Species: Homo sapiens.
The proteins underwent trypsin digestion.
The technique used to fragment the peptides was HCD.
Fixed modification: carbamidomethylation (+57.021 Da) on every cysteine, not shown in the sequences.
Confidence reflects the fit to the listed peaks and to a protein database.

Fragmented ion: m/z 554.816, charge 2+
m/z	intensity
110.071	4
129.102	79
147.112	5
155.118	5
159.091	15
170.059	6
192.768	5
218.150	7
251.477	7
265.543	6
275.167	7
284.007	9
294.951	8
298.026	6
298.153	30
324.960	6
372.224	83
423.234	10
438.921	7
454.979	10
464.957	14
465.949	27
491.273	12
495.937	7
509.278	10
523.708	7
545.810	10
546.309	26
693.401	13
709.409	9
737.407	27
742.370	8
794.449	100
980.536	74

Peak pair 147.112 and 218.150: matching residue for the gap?
The separation is 71.038, consistent with alanine (A) at residue mass 71.037.

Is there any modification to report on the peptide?
Negative.

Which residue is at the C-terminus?
K, lysine.

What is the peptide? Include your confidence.
  KWTALHPGAK: very high

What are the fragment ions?
147.112 → y1
218.150 → y2
275.167 → y3
372.224 → y4
509.278 → y5
693.401 → y7
794.449 → y8
980.536 → y9
737.407 → b6
129.102 → y1-H2O
298.153 → b2-NH3
709.409 → a6
545.810 → precursor-H2O^2+
423.234 → int. TALH
110.071 → H immonium
159.091 → W immonium